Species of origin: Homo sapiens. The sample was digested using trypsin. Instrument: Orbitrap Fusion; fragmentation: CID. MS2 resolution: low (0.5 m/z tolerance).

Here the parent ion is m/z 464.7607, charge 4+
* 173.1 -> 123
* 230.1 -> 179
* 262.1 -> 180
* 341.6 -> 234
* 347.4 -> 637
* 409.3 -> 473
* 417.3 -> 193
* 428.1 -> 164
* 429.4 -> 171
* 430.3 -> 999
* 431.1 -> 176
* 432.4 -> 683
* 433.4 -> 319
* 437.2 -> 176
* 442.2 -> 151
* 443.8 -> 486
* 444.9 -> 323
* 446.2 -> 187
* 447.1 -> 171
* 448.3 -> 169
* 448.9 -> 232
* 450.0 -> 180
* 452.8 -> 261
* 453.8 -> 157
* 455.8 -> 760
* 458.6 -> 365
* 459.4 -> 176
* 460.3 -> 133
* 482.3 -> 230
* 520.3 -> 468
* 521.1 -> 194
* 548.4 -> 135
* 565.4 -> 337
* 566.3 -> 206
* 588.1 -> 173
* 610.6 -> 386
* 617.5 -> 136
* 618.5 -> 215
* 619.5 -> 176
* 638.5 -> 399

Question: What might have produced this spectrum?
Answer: [TMT6plex]-DHVTK[TMT6plex]PTAMGQGR (confidence 98%)

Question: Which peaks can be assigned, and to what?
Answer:
409.3  y8++
417.3  y4+
482.3  b2+
520.3  b5++
548.4  y5+
588.1  y9++
638.5  y10++

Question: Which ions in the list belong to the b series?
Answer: b2 and b5.

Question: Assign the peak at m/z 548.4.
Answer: mz=548.4; ion=y5+; description=the last 5 residues (MGQGR), charge 1+

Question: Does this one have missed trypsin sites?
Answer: None were missed.